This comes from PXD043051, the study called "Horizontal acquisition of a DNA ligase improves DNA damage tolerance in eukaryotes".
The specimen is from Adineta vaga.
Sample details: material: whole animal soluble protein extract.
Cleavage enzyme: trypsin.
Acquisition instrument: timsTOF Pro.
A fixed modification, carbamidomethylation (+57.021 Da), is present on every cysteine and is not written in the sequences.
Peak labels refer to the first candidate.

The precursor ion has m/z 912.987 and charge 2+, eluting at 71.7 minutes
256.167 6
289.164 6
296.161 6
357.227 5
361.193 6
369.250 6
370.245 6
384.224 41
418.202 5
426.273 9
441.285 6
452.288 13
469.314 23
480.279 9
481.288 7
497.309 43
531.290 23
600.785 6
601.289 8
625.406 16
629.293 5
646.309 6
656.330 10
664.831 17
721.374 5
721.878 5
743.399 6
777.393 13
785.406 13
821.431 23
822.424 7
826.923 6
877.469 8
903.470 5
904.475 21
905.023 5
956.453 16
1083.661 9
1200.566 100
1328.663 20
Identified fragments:
y2 289.164
y3 418.202
y4 531.290
y5 646.309
y7 956.453
y9 1200.566
y9^2 600.785
y10 1328.663
y10^2 664.831
y11^2 721.374
y12^2 785.406
y14^2 877.469
b3 256.167
b4 384.224
b5 497.309
b6 625.406
y5-NH3 629.293
y10-NH3^2 656.330
b5-NH3 480.279
a5 469.314
precursor-NH3^2 904.475
int(QLK) 370.245
int(LAQL) 426.273
int(AQLK) 441.285
y9^2 13C 601.289
y11^2 13C 721.878
Rank 1: ALAQLKPFYFDLENR
Match confidence: 99%
Chemical formula: C86H129N21O23; Share of listed intensity explained: 79%; Precursor neutral mass: 1823.959 Da